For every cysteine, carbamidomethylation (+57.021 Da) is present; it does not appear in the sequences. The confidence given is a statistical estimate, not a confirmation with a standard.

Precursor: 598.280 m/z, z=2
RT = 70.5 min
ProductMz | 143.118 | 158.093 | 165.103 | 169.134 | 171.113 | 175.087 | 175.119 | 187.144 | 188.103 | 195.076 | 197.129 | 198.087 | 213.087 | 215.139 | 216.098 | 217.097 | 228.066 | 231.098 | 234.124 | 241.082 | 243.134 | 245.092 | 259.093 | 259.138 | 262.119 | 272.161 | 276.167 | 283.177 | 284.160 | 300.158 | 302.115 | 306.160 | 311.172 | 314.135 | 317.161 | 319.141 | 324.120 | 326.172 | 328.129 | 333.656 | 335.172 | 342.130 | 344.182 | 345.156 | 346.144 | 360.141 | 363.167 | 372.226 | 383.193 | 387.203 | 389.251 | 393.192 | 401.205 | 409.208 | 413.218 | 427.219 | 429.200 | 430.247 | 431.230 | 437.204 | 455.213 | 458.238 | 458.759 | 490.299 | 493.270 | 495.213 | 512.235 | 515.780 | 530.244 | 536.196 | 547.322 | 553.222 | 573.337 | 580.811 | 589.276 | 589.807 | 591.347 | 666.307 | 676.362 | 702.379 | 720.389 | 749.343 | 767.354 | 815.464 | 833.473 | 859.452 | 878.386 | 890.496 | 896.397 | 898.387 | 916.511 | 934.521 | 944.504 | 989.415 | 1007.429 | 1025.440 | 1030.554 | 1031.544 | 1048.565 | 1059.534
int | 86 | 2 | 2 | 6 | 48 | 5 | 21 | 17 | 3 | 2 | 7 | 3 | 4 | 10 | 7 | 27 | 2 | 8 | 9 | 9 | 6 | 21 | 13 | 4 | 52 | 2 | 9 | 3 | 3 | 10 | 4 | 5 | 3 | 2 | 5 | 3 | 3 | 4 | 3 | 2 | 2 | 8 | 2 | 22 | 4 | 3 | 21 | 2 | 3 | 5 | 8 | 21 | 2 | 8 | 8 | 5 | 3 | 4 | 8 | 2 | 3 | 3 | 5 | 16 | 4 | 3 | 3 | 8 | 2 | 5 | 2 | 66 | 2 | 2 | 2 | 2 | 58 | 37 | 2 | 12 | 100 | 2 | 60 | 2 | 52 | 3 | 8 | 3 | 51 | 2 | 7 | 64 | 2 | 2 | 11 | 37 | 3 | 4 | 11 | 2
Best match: IGEETYEQAR
Confidence in the match: good
Calculated monoisotopic mass: 1194.5517 Da | From protein: DRP4D (AXX17_At1g53550, A0A178W9Y2) | Position in protein: 56-65 | Organism: Arabidopsis thaliana | Order taken from the database: I1-G2, Y6-A9
Explained peaks: a2 at 143.118; y6 at 767.354; y7 at 896.397; b2 at 171.113; y8 at 1025.440; y1 at 175.119; y8-H2O at 1007.429; b3 at 300.158; int EET-H2O at 342.130; y7-H2O at 878.386; int EET at 360.141; b5-H2O at 512.235; b4 at 429.200; y1-NH3 at 158.093; a4 at 401.205; a3 at 272.161; b5 at 530.244; y6-H2O at 749.343; p-H2O^2 at 589.276
Likely also present: FNTLETTLTR [z=2] - b2 at 262.119; y2 at 276.167; b3 at 363.167; y3 at 389.251; y4 at 490.299; y5 at 591.347; y6 at 720.389; y7 at 833.473; y8 at 934.521; y9 at 1048.565

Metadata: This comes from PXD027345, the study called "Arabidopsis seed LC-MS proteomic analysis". The sample comes from Arabidopsis thaliana. Experimental condition: strain: Columbia-0; material: germinating seeds; genotype: wild type; extract: total protein, chloroform/methanol precipitation, tryptic digest. Protein cleavage by trypsin. Acquisition details: instrument Q Exactive HF, fragmentation HCD.